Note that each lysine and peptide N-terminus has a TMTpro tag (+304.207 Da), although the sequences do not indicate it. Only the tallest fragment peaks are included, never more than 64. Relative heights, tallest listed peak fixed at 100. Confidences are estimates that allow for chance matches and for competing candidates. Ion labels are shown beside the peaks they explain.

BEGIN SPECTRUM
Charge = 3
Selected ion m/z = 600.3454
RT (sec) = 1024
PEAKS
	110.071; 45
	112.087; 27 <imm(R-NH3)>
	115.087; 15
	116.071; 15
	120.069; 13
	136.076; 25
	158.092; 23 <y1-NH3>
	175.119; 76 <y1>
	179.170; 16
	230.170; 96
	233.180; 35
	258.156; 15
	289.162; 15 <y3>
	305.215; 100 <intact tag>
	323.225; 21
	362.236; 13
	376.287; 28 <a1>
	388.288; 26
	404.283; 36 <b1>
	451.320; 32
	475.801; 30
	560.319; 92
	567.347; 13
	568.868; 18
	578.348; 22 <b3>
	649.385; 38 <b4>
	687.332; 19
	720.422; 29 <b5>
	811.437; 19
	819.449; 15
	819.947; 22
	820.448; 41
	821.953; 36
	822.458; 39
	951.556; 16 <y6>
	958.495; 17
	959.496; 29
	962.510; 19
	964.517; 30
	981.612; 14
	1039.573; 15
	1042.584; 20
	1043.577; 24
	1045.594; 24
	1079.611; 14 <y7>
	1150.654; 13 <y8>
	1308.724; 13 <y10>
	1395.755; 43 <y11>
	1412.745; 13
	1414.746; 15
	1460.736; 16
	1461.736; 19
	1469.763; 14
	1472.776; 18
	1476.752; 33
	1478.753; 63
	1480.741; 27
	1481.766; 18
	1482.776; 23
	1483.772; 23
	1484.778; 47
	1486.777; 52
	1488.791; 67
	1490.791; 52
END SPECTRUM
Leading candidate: VSSAAQTEKGGR, probability 99%
Chemical formula: C63[13C]14H133N19[15N]4O25 | Calculated mass: 1798.0194 Da | Precursor error: -2.8 ppm | Share of listed intensity explained: 26% | Backbone bonds with an ion: 8 of 11 | Protein match: Glutaryl-CoA dehydrogenase, mitochondrial (GCDH, Q92947) | Protein positions: 24-35 | Species: Homo sapiens | Observed mass: 1798.014 Da | Peptide ends: one end was not made by the enzyme

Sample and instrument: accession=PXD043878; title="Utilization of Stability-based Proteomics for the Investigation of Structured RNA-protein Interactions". The sample under study is from Homo sapiens. The sample: strain: LNCaP; material: nuclear lysate. The peptides result from digestion with trypsin. Setup: Orbitrap Exploris 480, HCD.